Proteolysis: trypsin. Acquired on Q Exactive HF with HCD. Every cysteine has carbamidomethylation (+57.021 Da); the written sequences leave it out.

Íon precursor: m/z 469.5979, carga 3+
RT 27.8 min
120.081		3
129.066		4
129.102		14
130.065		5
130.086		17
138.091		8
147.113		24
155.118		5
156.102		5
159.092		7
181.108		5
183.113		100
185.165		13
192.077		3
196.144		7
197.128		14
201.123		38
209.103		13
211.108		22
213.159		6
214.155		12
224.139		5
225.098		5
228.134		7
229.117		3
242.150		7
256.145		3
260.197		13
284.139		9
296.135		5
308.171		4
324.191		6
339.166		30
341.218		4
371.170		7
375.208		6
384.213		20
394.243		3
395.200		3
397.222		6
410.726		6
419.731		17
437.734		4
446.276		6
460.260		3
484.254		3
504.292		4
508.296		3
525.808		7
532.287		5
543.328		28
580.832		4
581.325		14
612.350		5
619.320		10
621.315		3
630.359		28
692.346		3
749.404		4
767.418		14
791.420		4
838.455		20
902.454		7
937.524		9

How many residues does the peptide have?
12 residues in total.

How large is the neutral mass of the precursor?
Neutral mass: 1405.772 Da; formula: (m/z − 1.00728) × 3.

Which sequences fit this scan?
EVQLVAHSPWLK - 99%

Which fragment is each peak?
147.113: y1, 260.197: y2, 446.276: y3, 543.328: y4, 630.359: y5, 767.418: y6, 384.213: y6²⁺, 838.455: y7, 419.731: y7²⁺, 937.524: y8, 525.808: y9²⁺, 229.117: b2, 129.102: y1-H2O, 130.086: y1-NH3, 612.350: y5-H2O, 749.404: y6-H2O, 375.208: y6-H2O²⁺, 410.726: y7-H2O²⁺, 460.260: y8-H2O²⁺, 580.832: y10-H2O²⁺, 581.325: y10-NH3²⁺, 211.108: b2-H2O, 339.166: b3-H2O, 201.123: a2, 181.108: AH-CO internal, 185.165: LV-CO internal, 209.103: AH internal, 213.159: LV internal, 214.155: QL-CO internal, 225.098: HS internal, 228.134: VQ internal, 242.150: QL internal, 256.145: PW-CO internal, 284.139: PW internal, 296.135: AHS internal, 308.171: VAH internal, 341.218: VQL internal, 371.170: SPW internal, 395.200: VAHS internal, 397.222: PWL internal, 484.254: SPWL internal, 159.092: Imm-W

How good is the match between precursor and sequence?
Computed m/z 469.5979, giving +0.1 ppm error.